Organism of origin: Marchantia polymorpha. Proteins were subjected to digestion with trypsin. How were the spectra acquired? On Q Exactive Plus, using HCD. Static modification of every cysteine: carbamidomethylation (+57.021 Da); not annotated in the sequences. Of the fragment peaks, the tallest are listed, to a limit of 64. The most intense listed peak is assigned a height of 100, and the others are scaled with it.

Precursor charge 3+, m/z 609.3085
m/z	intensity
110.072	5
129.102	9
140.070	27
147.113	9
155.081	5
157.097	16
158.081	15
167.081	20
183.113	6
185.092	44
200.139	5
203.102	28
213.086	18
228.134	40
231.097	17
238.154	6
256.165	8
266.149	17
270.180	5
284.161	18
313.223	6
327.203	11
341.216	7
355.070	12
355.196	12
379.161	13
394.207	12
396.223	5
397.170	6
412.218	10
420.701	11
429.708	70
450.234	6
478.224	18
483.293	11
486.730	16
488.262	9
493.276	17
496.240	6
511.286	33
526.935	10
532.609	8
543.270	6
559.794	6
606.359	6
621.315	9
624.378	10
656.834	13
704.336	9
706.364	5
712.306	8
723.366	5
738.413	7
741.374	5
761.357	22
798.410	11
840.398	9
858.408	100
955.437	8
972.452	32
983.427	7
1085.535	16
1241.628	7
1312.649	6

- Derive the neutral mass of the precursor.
  A neutral mass of 1824.904 Da follows from (m/z − 1.00728) × 3.

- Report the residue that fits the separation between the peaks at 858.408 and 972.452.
  The gap equals 114.044 and corresponds to asparagine (N), which has a residue mass of 114.043.

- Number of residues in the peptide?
  It contains 18 residues.

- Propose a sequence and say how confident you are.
  1) ETPSVAGVINPGSEGFHK, very high

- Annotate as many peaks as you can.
  110.072 immonium H; 129.102 y1-H2O; 147.113 y1; 155.081 PG internal; 157.097 GV internal; 167.081 PS-H2O internal; 185.092 PS internal; 200.139 IN-CO internal; 203.102 a2; 213.086 b2-H2O; 228.134 IN internal; 231.097 b2; 266.149 PSV-H2O internal; 270.180 GVI internal; 284.161 PSV internal; 327.203 VIN internal; 341.216 AGVI internal; 355.196 PSVA internal; 397.170 b4-H2O; 412.218 PSVAG internal; 420.701 y8-H2O++; 429.708 y8++; 486.730 y9++; 488.262 y4; 496.240 b5-H2O; 511.286 PSVAGV internal; 532.609 y16+++; 543.270 y10++; 621.315 y12++; 656.834 y13++; 704.336 y6; 706.364 y14++; 723.366 b8-H2O; 741.374 b8; 761.357 y7; 798.410 y16++; 840.398 b17++; 858.408 y8; 972.452 y9; 1085.535 y10; 1241.628 y12; 1312.649 y13